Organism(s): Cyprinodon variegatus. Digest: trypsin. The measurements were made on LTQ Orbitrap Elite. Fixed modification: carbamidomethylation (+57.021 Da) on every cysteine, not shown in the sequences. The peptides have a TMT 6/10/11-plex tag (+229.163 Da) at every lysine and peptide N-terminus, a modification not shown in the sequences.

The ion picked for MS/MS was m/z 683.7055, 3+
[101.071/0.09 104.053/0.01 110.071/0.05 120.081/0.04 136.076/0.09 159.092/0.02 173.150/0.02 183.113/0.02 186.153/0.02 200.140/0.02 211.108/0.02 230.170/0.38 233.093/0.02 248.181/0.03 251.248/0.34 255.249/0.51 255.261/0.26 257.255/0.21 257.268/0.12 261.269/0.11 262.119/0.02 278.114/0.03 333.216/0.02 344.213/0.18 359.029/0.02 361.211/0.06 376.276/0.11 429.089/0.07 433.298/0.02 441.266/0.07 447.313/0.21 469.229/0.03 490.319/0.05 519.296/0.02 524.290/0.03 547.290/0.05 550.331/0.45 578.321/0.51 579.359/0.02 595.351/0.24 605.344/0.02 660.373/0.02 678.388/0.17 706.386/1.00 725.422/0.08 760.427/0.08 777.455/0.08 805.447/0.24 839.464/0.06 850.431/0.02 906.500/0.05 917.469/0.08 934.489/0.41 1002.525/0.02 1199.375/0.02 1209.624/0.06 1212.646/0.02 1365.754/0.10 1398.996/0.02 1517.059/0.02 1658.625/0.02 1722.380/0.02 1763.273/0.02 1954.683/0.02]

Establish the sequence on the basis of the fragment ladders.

The 3+ precursor ion, m/z 683.7055, has neutral mass 2048.095 Da.

The y-ion series, read from the C-terminus, with a start of 19.018 (water plus a proton):
y1 376.276: +357.258 = K(+229.16)
y2 447.313: +71.037 = A
y4 725.422: +278.109 = a gap, perhaps D + Y, or F + M
y5 839.464: +114.042 = N
y6 1002.525: +163.061 = Y
Interval from the last y ion to the full peptide (MH+): 1046.58 = a gap, not read here

b ions in order from the N-terminus, measured from a proton (1.007):
b1 344.213: +343.206 = N with the terminal +229.16
b2 441.266: +97.053 = P
b3 578.321: +137.055 = H
b4 706.386: +128.065 = Q
b5 805.447: +99.061 = V
b6 934.489: +129.042 = E

Across the two ladders, b 934.489 to the complement of y 1002.525: 113.10 = L/I

Reading, N- to C-terminus: NPHQVELYN[278.109 Da]AK (unresolved stretches are given as masses). Read L as L or I.

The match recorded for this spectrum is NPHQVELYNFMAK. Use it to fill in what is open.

FM weighs 278.109, for the gap of 278.109.
The peptide's calculated mass is 2048.092 Da.

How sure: 99%
Labelled peaks: 376.276 = y1, 447.313 = y2, 725.422 = y4, 839.464 = y5, 1002.525 = y6, 344.213 = b1, 441.266 = b2, 578.321 = b3, 706.386 = b4, 805.447 = b5, 934.489 = b6, 524.290 = b7++, 917.469 = b6-NH3, 550.331 = a3, 678.388 = a4, 777.455 = a5, 906.500 = a6, 262.119 = internal NF, 278.114 = internal YN, 101.071 = Imm-Q, 104.053 = Imm-M, 110.071 = Imm-H, 120.081 = Imm-F, 136.076 = Imm-Y, 230.170 = cleaved tag